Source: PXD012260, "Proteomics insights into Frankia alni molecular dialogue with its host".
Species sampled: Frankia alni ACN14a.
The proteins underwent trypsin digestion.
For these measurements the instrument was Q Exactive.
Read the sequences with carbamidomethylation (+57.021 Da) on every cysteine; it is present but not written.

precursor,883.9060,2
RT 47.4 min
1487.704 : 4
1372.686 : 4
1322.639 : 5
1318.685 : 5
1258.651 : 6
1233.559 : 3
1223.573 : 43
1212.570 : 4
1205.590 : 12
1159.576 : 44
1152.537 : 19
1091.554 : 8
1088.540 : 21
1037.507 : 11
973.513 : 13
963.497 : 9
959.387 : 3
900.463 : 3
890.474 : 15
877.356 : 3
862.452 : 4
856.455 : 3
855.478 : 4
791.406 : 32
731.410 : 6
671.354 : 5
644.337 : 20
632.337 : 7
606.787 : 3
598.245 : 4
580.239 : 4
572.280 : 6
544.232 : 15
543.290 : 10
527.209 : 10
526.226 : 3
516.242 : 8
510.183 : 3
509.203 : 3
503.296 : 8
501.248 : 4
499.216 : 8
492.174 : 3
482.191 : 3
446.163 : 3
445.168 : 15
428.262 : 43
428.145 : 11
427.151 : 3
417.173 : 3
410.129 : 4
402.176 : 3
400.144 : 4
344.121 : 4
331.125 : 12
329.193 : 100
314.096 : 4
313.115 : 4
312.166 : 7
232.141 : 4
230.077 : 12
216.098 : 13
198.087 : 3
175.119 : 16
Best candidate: TNDNVADM(+15.99)VFTDVPGR
Reliability: 99%
Elemental formula: C73H115N21O28S
Theoretical neutral mass: 1765.7941 Da
Error: +1.9 ppm
Explained intensity: 79%
Bond coverage: 14 of 15
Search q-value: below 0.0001
Source protein: CRP-like cAMP-activated global transcriptional regulator (FRAAL6556, Q0RBK5)
Organism: Frankia alni
Order taken from the database: T1-N2
Peak annotations:
329.193 y3
1159.576 y11-CH4SO
428.262 y4
1223.573 y11
791.406 y7
1088.540 y10-CH4SO
644.337 y6
1152.537 y10
175.119 y1
544.232 b5
890.474 y8
445.168 b4
216.098 b2
973.513 y9-CH4SO
331.125 b3
230.077 internal ND
1037.507 y9
428.145 b4-NH3
543.290 y5
527.209 b5-NH3
516.242 a5
312.166 y3-NH3
1258.651 y12-CH4SO
1322.639 y12
313.115 b3-H2O
232.141 y2
598.245 b6-NH3
344.121 internal NDN
314.096 b3-NH3
1372.686 y13-CH4SO
1487.704 y14-CH4SO
526.226 b5-H2O
198.087 b2-H2O
959.387 b9-NH3
417.173 a4
Probably co-isolated: YTHVAVTGADGASVINGATMVEGATVR [z=3] - b3 402.176, b4 501.248, y5 503.296, b5 572.280, y6 632.337, b6 671.354, y7 731.410, b9 900.463, y9 963.497, y11 1091.554, y12 1205.590, y13 1318.685